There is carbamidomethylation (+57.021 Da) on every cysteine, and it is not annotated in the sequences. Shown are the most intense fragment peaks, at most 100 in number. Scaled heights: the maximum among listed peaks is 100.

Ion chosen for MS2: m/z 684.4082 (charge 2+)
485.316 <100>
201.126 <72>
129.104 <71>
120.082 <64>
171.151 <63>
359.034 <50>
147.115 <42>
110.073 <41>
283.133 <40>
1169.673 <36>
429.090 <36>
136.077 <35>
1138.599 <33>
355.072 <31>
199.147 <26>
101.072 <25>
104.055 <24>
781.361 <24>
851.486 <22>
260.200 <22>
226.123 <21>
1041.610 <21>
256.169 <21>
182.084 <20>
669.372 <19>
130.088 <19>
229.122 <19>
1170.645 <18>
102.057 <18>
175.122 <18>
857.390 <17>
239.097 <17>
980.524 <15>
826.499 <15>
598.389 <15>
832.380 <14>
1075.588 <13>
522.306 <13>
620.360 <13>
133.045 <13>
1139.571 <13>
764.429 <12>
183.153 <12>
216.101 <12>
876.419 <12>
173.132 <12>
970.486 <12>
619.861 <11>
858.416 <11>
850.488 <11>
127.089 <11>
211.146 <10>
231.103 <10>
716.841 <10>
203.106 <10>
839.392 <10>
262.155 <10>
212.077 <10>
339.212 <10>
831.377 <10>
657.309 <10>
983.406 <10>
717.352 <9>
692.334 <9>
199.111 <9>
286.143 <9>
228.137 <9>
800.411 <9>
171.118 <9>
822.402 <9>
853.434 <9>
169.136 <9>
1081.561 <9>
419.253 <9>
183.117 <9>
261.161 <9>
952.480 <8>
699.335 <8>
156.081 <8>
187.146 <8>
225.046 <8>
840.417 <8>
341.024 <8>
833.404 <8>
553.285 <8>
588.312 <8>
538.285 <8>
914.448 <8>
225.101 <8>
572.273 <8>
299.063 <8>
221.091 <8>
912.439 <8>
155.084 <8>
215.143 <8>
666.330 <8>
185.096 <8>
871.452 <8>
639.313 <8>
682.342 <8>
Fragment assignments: 147.12: y(1), 260.20: y(2), 485.32: y(4), 1041.61: y(9), 1169.67: y(11), 199.15: b(2), 256.17: b(3), 129.10: y(1)-H2O, 130.09: y(1)-NH3, 639.31: b(7)-H2O, 171.15: a(2), 216.10: internal-GAS, 228.14: internal-VGA, 101.07: Imm-Q
Proposed peptides:
- VVGASQDIIPQLK, 99%
Molecular formula: C61H106N16O19
Precursor mass error: +14.5 ppm
Cleavages seen: 6 of 12
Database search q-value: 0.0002
Source protein: Catechol O-methyltransferase (COMT, P21964)
Residues: 165-177
Species: Homo sapiens
Peptide ends: one end was not made by the enzyme
Stretches of unproven order: S5-I9, P10-Q11

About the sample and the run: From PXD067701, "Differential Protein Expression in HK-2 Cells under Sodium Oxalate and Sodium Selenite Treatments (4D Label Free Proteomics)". Biological source: Homo sapiens. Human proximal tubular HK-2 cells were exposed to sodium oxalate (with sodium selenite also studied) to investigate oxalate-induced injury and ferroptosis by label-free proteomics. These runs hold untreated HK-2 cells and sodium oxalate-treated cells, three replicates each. Sample details: strain: HK-2; material: cells; treatment: sodium oxalate. Digestion enzyme: trypsin. These are HCD spectra acquired on Q Exactive.